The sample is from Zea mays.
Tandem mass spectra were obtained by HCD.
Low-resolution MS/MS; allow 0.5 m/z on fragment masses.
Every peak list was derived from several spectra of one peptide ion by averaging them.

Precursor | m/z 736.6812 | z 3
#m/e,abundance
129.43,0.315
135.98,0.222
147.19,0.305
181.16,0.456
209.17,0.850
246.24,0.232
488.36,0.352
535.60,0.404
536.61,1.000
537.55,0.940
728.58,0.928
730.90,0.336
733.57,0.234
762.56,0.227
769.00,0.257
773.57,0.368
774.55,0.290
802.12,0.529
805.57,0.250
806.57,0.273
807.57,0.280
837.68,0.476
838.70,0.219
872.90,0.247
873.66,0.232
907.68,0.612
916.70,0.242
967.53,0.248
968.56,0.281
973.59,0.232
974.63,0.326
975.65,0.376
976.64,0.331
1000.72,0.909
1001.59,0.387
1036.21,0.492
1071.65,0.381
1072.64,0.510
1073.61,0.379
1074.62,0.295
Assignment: HATGAHRDEFFADFAASMVK [99%]
Modified residues: none
Formula: C98H142N28O29S
Calculated monoisotopic mass: 2207.0218 Da
Explained intensity: 48%
Backbone bonds with an ion: 10 of 19
Residues whose order the peaks leave open: T3-E9, F10-D13
Assigned peaks: 147.19 -> y1 | 246.24 -> y2 | 535.60 -> y5 | 1000.72 -> y18++ | 1036.21 -> y19++ | 209.17 -> b2 | 975.65 -> b9 | 488.36 -> b9++ | 728.58 -> b13++ | 802.12 -> b14++ | 837.68 -> b15++ | 872.90 -> b16++ | 916.70 -> b17++ | 907.68 -> b17-H2O++ | 181.16 -> a2 | 730.90 -> p-H2O+++